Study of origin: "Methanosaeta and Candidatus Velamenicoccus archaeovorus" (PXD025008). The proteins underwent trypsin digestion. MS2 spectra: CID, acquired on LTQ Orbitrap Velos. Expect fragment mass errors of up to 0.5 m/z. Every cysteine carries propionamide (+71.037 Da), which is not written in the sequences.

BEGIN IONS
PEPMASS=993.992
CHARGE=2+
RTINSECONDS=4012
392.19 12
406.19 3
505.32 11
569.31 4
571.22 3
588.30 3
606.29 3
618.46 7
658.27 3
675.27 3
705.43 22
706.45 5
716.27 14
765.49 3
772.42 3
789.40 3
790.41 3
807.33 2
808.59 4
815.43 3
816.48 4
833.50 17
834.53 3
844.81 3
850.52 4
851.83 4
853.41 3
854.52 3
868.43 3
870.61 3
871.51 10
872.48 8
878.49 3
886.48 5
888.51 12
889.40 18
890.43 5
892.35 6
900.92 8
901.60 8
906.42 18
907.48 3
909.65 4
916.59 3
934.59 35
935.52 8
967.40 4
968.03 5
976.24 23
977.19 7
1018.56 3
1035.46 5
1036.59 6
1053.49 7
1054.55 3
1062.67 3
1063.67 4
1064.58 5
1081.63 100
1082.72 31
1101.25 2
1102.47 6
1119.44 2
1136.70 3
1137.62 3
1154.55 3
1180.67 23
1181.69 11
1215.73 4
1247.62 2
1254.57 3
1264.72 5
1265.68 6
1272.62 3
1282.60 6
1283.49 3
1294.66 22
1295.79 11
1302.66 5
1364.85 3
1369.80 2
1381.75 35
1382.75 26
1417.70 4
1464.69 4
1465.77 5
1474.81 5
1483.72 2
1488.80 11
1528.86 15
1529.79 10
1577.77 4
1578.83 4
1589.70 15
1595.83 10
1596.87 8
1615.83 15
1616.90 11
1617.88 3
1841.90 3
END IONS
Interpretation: GEGQSFSNVFTQSLLGSTK
Probability: 99%
Mods: none
Chemical formula: C86H135N23O31
Theoretical neutral mass: 1985.9694 Da
Intensity explained: 72%
Cleavages seen: 13 of 18
Measured neutral mass: 1985.969 Da
Peak identities:
m/z 392.19: y4
m/z 505.32: y5
m/z 588.30: b6-H2O
m/z 606.29: b6
m/z 618.46: y6
m/z 675.27: b7-H2O
m/z 705.43: y7
m/z 706.45: y7+i
m/z 789.40: b8-H2O
m/z 790.41: b8-NH3
m/z 807.33: b8
m/z 808.59: y15(2+)
m/z 815.43: y8-H2O
m/z 816.48: y8-NH3
m/z 833.50: y8
m/z 834.53: y8+i
m/z 888.51: b9-H2O
m/z 889.40: b9-NH3
m/z 890.43: b9-NH3+i
m/z 900.92: y17(2+)
m/z 906.42: b9
m/z 907.48: b9+i
m/z 916.59: y9-H2O
m/z 934.59: y9
m/z 935.52: y9+i
m/z 1035.46: b10-H2O
m/z 1053.49: b10
m/z 1054.55: b10+i
m/z 1063.67: y10-H2O
m/z 1064.58: y10-NH3
m/z 1081.63: y10
m/z 1082.72: y10+i
m/z 1154.55: b11
m/z 1180.67: y11
m/z 1181.69: y11+i
m/z 1254.57: a12
m/z 1282.60: b12
m/z 1283.49: b12+i
m/z 1294.66: y12
m/z 1295.79: y12+i
m/z 1381.75: y13
m/z 1382.75: y13+i
m/z 1464.69: b14-H2O
m/z 1465.77: b14-NH3
m/z 1528.86: y14
m/z 1529.79: y14+i
m/z 1577.77: b15-H2O
m/z 1578.83: b15-NH3
m/z 1595.83: b15
m/z 1596.87: b15+i
m/z 1615.83: y15
m/z 1616.90: y15+i